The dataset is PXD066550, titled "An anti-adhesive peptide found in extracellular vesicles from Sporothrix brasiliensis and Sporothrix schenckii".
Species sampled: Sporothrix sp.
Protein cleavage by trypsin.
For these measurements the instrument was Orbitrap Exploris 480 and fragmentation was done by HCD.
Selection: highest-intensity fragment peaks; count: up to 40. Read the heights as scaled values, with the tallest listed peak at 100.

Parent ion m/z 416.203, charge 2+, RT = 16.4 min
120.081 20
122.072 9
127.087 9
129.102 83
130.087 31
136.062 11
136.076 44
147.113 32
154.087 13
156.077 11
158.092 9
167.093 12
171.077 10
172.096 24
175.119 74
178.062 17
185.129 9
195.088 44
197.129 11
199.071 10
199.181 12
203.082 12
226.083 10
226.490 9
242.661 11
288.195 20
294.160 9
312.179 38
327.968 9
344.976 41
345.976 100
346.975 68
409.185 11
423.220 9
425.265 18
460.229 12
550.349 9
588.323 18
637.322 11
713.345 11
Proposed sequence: GHVDFEK (90%)
Modified residues: none
Share of listed intensity explained: 28%
Bond coverage: 4 of 6
Source protein: Vacuolar protein sorting/targeting protein 10 (VPS10, A0ABP0C6M1)
Residues: 348-354
Order not shown by the fragments: G1-H2, F5-E6
Identified fragments:
120.081 20 imm F
122.072 9 ?
127.087 9 ?
129.102 83 y1-H2O
130.087 31 y1-NH3
136.062 11 ?
136.076 44 ?
147.113 32 y1
154.087 13 ?
156.077 11 ?
158.092 9 ?
167.093 12 a2
171.077 10 ?
172.096 24 ?
175.119 74 ?
178.062 17 ?
185.129 9 ?
195.088 44 b2
197.129 11 ?
199.071 10 ?
199.181 12 ?
203.082 12 ?
226.083 10 ?
226.490 9 ?
242.661 11 ?
288.195 20 ?
294.160 9 b3
312.179 38 ?
327.968 9 ?
344.976 41 ?
345.976 100 ?
346.975 68 ?
409.185 11 b4
423.220 9 y3
425.265 18 ?
460.229 12 ?
550.349 9 ?
588.323 18 ?
637.322 11 y5
713.345 11 ?